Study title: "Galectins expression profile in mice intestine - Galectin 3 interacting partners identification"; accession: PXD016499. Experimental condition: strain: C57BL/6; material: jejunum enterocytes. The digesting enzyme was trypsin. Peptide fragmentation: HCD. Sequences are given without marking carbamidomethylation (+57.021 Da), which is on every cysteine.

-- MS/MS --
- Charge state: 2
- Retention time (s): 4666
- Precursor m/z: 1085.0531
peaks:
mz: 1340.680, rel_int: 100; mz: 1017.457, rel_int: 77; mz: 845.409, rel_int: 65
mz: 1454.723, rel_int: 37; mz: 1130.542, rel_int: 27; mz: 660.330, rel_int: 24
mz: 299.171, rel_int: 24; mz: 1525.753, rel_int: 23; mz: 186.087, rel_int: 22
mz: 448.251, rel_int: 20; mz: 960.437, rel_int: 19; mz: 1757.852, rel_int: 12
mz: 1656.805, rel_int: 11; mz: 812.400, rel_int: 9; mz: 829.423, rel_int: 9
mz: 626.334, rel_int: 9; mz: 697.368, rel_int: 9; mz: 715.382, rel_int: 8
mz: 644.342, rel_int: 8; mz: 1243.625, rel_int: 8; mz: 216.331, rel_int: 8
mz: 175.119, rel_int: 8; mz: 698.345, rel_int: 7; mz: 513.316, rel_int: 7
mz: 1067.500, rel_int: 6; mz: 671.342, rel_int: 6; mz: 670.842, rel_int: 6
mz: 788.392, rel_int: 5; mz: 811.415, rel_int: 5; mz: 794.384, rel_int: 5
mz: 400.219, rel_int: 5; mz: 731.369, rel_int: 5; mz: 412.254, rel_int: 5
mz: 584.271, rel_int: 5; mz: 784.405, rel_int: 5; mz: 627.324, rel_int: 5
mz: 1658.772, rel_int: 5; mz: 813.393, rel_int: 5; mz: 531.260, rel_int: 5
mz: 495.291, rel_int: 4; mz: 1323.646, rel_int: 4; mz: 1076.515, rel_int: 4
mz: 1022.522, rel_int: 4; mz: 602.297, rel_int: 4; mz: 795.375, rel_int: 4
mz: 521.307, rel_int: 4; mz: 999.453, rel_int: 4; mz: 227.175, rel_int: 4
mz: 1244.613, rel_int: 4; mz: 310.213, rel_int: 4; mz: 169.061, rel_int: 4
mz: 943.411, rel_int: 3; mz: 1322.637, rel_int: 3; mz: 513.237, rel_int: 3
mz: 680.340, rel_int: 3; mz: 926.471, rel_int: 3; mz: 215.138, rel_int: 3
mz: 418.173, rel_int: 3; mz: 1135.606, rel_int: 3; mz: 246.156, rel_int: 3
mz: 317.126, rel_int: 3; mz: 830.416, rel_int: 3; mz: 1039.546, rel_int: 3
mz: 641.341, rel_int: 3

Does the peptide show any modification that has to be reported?
Modified: yes (deamidation on N13).

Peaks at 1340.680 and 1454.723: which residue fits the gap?
Taking the difference yields 114.043, in agreement with asparagine (N), residue mass 114.043.

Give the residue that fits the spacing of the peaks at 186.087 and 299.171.
It works out to 113.084, which fits leucine or isoleucine (L/I) (residue mass 113.084).

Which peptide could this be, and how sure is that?
GQILTMANPIIGN[Deamidated]GGAPDTTAR (prob. 0.99)

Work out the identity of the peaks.
169.061 b2-NH3, 175.119 y1, 186.087 b2, 215.138 int LT, 227.175 int IL, 246.156 y2, 299.171 b3, 317.126 int MAN, 412.254 b4, 418.173 int TMAN, 448.251 y4, 495.291 b5-H2O, 626.334 b6-H2O, 644.342 b6, 660.330 y6, 670.842 y14(2+), 671.342 y14(2+) 13C, 697.368 b7-H2O, 715.382 b7, 731.369 y7, 788.392 y8, 811.415 b8-H2O, 812.400 b8-NH3, 829.423 b8, 845.409 y9, 926.471 b9, 943.411 y10-NH3, 960.437 y10, 999.453 y11-H2O, 1017.457 y11, 1130.542 y12, 1243.625 y13, 1323.646 y14-NH3, 1340.680 y14, 1454.723 y15, 1525.753 y16, 1656.805 y17, 1757.852 y18

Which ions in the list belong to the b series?
b2, b3, b4, b6, b7, b8 and b9.

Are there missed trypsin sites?
No site was missed.

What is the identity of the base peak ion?
At m/z 1340.680 the ion is y14, which denotes the last 14 residues (PIIGNGGAPDTTAR), charge 1+.

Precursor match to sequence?
Compared with the calculated m/z (1085.0521), the error amounts to +1.0 ppm.